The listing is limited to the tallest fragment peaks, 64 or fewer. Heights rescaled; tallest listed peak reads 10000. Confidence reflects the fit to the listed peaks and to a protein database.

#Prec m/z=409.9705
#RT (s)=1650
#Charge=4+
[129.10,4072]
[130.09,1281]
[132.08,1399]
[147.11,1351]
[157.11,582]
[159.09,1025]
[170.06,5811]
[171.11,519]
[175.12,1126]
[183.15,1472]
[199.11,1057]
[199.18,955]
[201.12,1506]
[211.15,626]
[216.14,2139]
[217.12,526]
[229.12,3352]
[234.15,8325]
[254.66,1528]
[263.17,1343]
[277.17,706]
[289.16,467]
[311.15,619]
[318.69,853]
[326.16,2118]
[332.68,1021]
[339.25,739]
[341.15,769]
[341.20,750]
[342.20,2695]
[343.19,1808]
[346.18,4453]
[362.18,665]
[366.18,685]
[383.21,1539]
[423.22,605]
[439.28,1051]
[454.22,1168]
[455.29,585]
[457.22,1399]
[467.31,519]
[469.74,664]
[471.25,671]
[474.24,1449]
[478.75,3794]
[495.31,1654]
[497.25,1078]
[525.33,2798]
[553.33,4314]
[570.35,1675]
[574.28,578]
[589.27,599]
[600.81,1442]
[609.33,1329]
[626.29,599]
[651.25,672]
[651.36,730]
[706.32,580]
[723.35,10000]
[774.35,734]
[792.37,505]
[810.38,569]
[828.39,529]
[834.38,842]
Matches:
#1 WRPIQPERPAGDSK: probable
Mods: none; Matched intensity: 41%; Bond coverage: 6 of 13; Organism: Homo sapiens; Measured neutral mass: 1635.853 Da
Assignments: 234.15 = y2 | 553.33 = b4 | 129.10 = y1-H2O | 478.75 = y9++ | 525.33 = a4 | 216.14 = y2-H2O | 326.16 = b2-NH3 | 343.19 = b2 | 495.31 = internal RPIQ | 383.21 = internal PER | 147.11 = y1 | 130.09 = y1-NH3 | 159.09 = immonium W | 332.68 = b5-NH3++ | 341.15 = internal PAGD | 341.20 = b5++ | 277.17 = b4++ | 469.74 = y9-H2O++ | 423.22 = b3-NH3 | 574.28 = y6 | 217.12 = y2-NH3

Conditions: The sample derives from Homo sapiens. The protease used was trypsin. The fragmentation method was HCD.